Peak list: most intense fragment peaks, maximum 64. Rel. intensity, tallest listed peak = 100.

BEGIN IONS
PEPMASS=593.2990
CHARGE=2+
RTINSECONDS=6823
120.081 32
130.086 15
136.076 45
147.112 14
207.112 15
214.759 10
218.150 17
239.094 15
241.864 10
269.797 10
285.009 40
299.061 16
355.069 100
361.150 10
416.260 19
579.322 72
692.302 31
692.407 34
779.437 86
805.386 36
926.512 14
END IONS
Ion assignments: 416.26 [y4], 579.32 [y5], 692.41 [y6], 779.44 [y7], 926.51 [y8], 120.08 [F immonium], 136.08 [Y immonium]
Rank 1: GDSFSIYGIAR
Match confidence: confident
Also possible: -
Precursor error: +0.7 ppm
Explained intensity: 47%
Backbone bonds with an ion: 5 of 10
From protein: Phenylalanine--tRNA ligase beta subunit (pheT, B9L9K3)
Residues: 167-177
Stretches of unproven order: G1-S3, G8-R11

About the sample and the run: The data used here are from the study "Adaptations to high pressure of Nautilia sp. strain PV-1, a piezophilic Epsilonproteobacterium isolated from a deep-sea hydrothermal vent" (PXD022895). Organism: Nautilia sp. PV-1. Conditions of this sample: strain: PV-1; material: cells; genome: NZ_CP026530. The proteins were cleaved with trypsin. Source instrument: Q Exactive HF.